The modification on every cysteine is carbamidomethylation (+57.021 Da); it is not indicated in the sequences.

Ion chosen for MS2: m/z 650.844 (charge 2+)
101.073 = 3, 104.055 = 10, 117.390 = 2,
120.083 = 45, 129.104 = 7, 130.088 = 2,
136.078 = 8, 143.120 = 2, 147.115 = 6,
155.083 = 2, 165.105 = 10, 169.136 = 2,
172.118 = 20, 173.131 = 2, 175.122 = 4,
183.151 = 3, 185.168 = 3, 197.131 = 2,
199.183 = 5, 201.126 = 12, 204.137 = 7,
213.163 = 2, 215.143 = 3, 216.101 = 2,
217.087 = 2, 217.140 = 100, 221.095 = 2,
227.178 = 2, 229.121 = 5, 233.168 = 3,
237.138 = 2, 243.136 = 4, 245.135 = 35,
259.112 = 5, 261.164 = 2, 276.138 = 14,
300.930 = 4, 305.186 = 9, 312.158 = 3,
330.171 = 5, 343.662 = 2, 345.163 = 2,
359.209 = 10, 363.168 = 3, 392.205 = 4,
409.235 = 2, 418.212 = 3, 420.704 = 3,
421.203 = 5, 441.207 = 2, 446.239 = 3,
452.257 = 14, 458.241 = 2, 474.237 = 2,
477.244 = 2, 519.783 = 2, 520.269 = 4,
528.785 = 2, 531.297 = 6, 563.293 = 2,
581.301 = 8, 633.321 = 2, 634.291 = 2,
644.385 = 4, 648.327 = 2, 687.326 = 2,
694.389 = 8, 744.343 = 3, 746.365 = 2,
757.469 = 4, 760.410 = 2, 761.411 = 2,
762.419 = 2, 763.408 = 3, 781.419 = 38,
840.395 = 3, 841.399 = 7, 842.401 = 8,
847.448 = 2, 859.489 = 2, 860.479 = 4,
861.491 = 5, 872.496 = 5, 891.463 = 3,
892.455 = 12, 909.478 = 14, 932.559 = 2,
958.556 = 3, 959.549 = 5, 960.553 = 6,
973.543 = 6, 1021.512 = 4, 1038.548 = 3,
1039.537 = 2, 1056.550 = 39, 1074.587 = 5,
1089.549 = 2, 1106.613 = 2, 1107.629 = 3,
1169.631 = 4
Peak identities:
a2+: 217.14
immonium F: 120.08
y9+: 1056.55
y7+: 781.42
b2+: 245.14
int(FQ): 276.14
y8+: 909.48
y4+: 452.26
int(SL): 201.13
y8-NH3+: 892.46
immonium M: 104.06
y3+: 305.19
y5+: 581.30
y6+: 694.39
y2+: 204.14
y1-H2O+: 129.10
y1+: 147.12
int(SLE): 330.17
b4+: 520.27
b3+: 392.21
int(LE): 243.14
y10+: 1169.63
y7-H2O+: 763.41
y8-H2O+: 891.46
y9-H2O+: 1038.55
int(IF-CO): 233.17
int(LE-CO): 215.14
int(SLE-H2O): 312.16
immonium Q: 101.07
int(FQS): 363.17
y8-H2O++: 446.24
y1-NH3+: 130.09
int(IF): 261.16
y5-H2O+: 563.29
int(FQS-H2O): 345.16
int(SL-CO): 173.13
int(SLEF): 477.24
int(QS): 216.10
Proposed sequence: MIFQSLEFTGK
Match confidence: confident
Alternative assignments: nothing close
Formula: C60H93N13O17S; Share of listed intensity explained: 66%; Bonds covered: 10 of 10; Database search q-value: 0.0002; Organism: Carnobacterium maltaromaticum

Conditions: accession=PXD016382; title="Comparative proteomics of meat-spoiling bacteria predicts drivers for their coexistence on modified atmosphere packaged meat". The protein sample was treated with trypsin for digestion. The instrument in this experiment was Q Exactive HF-X; ions were fragmented by HCD.